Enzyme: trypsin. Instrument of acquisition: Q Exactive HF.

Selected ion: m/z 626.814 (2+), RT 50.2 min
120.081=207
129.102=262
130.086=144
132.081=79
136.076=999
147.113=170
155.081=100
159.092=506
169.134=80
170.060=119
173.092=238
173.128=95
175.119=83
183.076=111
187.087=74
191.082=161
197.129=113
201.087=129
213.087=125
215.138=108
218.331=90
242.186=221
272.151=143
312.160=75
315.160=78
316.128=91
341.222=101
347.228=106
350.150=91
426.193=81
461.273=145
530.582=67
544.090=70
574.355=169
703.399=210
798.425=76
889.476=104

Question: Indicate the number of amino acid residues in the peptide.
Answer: Residues: 10.

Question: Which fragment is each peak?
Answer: y1-H2O 129.102, y1-NH3 130.086, imm. Y 136.076, y1 147.113, imm. W 159.092, a2 173.092, b2-H2O 183.076, b2 201.087, y2-H2O 242.186, internal-WE 316.128, y3 347.228, internal-YW 350.150, y4 461.273, y5 574.355, y6 703.399, y7 889.476

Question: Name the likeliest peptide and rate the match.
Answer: EAYWEINSIK (99%)

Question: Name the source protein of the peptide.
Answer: Probable endo-1,3(4)-beta-glucanase AFUA_2G14360 (AFUA_2G14360, Q4X084, Aspergillus fumigatus), residues 315 to 324 (other genes whose proteins hold it: 7).